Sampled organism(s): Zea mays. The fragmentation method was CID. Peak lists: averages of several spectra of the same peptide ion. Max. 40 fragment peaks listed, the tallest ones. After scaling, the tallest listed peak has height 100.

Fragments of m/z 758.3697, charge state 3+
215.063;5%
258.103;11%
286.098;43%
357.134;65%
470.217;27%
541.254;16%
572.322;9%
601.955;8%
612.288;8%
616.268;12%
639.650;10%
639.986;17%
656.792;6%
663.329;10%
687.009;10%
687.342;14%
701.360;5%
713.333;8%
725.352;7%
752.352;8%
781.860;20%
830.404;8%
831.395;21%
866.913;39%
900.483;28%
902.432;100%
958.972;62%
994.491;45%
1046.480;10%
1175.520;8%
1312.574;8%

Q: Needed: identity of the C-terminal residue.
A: Arginine (R)

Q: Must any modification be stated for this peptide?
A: Yes, specifically acetylation on the N-terminus.

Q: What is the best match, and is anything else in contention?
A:
  (ac)-GDAAIAAVHLHESEEEHIFR | 0.99

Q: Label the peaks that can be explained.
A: y(4)+ at 572.322; y(5)+ at 701.360; y(6)+ at 830.404; y(8)+ at 1046.480; y(9)+ at 1175.520; y(10)+ at 1312.574; y(10)++ at 656.792; y(11)++ at 713.333; y(12)++ at 781.860; y(13)++ at 831.395; y(14)++ at 866.913; y(15)++ at 902.432; y(16)++ at 958.972; y(17)++ at 994.491; y(17)+++ at 663.329; y(18)+++ at 687.009; y(19)+++ at 725.352; b(2)+ at 215.063; b(3)+ at 286.098; b(4)+ at 357.134; b(5)+ at 470.217; b(6)+ at 541.254; b(7)+ at 612.288; a(3)+ at 258.103; precursor-H2O+++ at 752.352; y(18)+++ M+1 at 687.342